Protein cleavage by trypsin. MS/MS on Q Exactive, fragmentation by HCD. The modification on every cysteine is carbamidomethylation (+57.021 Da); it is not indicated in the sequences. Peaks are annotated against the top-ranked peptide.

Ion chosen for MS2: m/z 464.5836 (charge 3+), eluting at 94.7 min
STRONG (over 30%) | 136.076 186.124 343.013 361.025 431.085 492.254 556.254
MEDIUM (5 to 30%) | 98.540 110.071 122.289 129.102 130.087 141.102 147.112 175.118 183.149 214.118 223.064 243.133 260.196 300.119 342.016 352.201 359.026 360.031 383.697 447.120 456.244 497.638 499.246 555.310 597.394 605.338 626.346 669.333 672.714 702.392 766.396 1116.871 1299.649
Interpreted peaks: 175.118 = y1 +R | 556.254 = y4 +AYM[Oxidation] | 669.333 = y5 +L | 766.396 = y6 +P | 383.697 = y6++ | 214.118 = b2 +NV | 456.244 = b4 +IE | 555.310 = b5 +V | 626.346 = b6 +A | 492.254 = y4-CH4SO | 605.338 = y5-CH4SO | 702.392 = y6-CH4SO | 186.124 = a2 | 136.076 = immonium Y
Interpretation: NVIEVAPLAYM[Oxidation]R (secure, 99%)
Theoretical neutral mass: 1390.7279 Da; Precursor error: +0.8 ppm; Share of listed intensity explained: 39%; Backbone bonds with an ion: 7 of 11; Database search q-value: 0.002; Measured neutral mass: 1390.729 Da